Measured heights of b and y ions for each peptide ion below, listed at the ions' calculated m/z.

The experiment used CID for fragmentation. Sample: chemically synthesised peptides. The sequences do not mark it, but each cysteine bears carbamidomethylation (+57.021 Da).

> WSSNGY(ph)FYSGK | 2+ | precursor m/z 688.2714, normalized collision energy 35
1102.424 [1.00] "y(9)"
901.349 [0.67] "y(7)"
601.298 [0.42] "y(5)"
1015.392 [0.40] "y(8)"
291.166 [0.28] "y(3)"
1189.456 [0.28] "y(10)"
454.230 [0.25] "y(4)"
844.328 [0.21] "y(6)"
1085.376 [0.21] "b(8)"
274.119 [0.17] "b(2)"
551.716 [0.16] "y(9)(2+)"
595.232 [0.10] "y(10)(2+)"
1172.408 [0.10] "b(9)"
204.134 [0.07] "y(2)"
475.194 [0.07] "b(4)"
775.245 [0.07] "b(6)"
532.215 [0.06] "b(5)"
508.200 [0.05] "y(8)(2+)"
922.313 [0.05] "b(7)"
361.151 [0.04] "b(3)"
1229.430 [0.04] "b(10)"
451.178 [0.03] "y(7)(2+)"
301.153 [0.02] "y(5)(2+)"
422.667 [0.01] "y(6)(2+)"

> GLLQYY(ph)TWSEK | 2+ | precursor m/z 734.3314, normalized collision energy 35
1056.407 [1.00] "y(7)"
649.279 [0.79] "y(9)(2+)"
893.344 [0.68] "y(6)"
592.737 [0.43] "y(8)(2+)"
705.821 [0.41] "y(10)(2+)"
650.314 [0.28] "y(5)"
575.319 [0.21] "b(5)"
818.348 [0.12] "b(6)"
1184.466 [0.11] "y(8)"
284.197 [0.10] "b(3)"
363.187 [0.10] "y(3)"
549.267 [0.09] "y(4)"
412.255 [0.08] "b(4)"
1105.475 [0.07] "b(8)"
919.396 [0.05] "b(7)"
1192.507 [0.04] "b(9)"
1321.550 [0.04] "b(10)"
276.155 [0.03] "y(2)"
447.176 [0.03] "y(6)(2+)"
1297.550 [0.03] "y(9)"

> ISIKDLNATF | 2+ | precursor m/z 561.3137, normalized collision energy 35
478.774 [1.00] "b(9)(2+)"
855.493 [0.99] "b(8)"
267.134 [0.62] "y(2)"
956.541 [0.52] "b(9)"
670.413 [0.31] "b(6)"
784.456 [0.24] "b(7)"
428.250 [0.19] "b(8)(2+)"
166.086 [0.18] "y(1)"
921.504 [0.18] "y(8)"
452.214 [0.17] "y(4)"
808.420 [0.15] "y(7)"
461.256 [0.13] "y(8)(2+)"
201.123 [0.10] "b(2)"
338.171 [0.09] "y(3)"
442.302 [0.07] "b(4)"
680.325 [0.06] "y(6)"
1008.536 [0.06] "y(9)"
314.207 [0.03] "b(3)"
392.732 [0.03] "b(7)(2+)"
504.772 [0.03] "y(9)(2+)"
404.714 [0.02] "y(7)(2+)"

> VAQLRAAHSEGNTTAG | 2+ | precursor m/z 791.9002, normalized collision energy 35
710.431 [1.00] "b(7)"
847.490 [0.63] "b(8)"
754.384 [0.49] "b(15)(2+)"
718.866 [0.35] "b(14)(2+)"
736.311 [0.35] "y(8)"
617.818 [0.33] "b(12)(2+)"
668.342 [0.31] "b(13)(2+)"
1063.564 [0.28] "b(10)"
873.370 [0.25] "y(9)"
934.522 [0.16] "b(9)"
568.357 [0.11] "b(5)"
639.394 [0.08] "b(6)"
532.286 [0.06] "b(10)(2+)"
706.847 [0.06] "y(14)(2+)"
1015.444 [0.06] "y(11)"
1120.586 [0.06] "b(11)"
944.407 [0.05] "y(10)"
1171.545 [0.05] "y(12)"
1234.629 [0.05] "b(12)"
520.236 [0.04] "y(6)"
560.797 [0.04] "b(11)(2+)"
642.818 [0.04] "y(13)(2+)"
649.279 [0.04] "y(7)"
742.366 [0.04] "y(15)(2+)"
467.764 [0.03] "b(9)(2+)"
1284.629 [0.02] "y(13)"
299.171 [0.01] "b(3)"
424.248 [0.01] "b(8)(2+)"

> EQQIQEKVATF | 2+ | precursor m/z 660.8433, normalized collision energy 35
578.304 [1.00] "b(10)(2+)"
267.134 [0.28] "y(2)"
1054.553 [0.23] "b(9)"
822.436 [0.17] "y(7)"
565.334 [0.13] "y(5)"
627.310 [0.10] "b(5)"
694.377 [0.10] "y(6)"
756.352 [0.10] "b(6)"
983.516 [0.10] "b(8)"
532.293 [0.08] "y(9)(2+)"
442.727 [0.07] "b(7)(2+)"
499.251 [0.07] "b(4)"
935.520 [0.07] "y(8)"
1063.578 [0.07] "y(9)"
258.108 [0.05] "b(2)"
338.171 [0.05] "y(3)"
386.167 [0.05] "b(3)"
468.263 [0.05] "y(8)(2+)"
596.322 [0.05] "y(10)(2+)"
1155.600 [0.05] "b(10)"
347.692 [0.03] "y(6)(2+)"
437.239 [0.03] "y(4)"
527.780 [0.03] "b(9)(2+)"
884.447 [0.03] "b(7)"